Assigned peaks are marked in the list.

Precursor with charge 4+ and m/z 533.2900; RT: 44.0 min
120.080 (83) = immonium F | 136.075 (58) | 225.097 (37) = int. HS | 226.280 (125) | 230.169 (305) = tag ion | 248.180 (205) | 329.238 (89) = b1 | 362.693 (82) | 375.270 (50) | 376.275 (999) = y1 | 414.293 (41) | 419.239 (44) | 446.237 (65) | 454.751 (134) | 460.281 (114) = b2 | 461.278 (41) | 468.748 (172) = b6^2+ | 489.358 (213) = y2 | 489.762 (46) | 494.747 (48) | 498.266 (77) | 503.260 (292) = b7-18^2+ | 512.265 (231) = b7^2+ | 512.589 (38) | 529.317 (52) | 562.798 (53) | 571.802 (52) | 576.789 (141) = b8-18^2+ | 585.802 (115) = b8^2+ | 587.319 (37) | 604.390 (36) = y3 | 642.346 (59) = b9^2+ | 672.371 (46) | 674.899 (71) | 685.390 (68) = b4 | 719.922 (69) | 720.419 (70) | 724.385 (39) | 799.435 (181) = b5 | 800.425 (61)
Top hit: (tmt)-VMPQNHSFLENDLK(tmt)
Probability: 0.99
Molecular formula: C89[13C]8H154N22[15N]2O27S | Calculated monoisotopic mass: 2129.1345 Da | Share of listed intensity explained: 66% | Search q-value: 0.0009 | Protein's organism: Homo sapiens

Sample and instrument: The specimen is from Homo sapiens. Digestion of the proteins employed trypsin. Spectra from Orbitrap Fusion, fragmentation method HCD.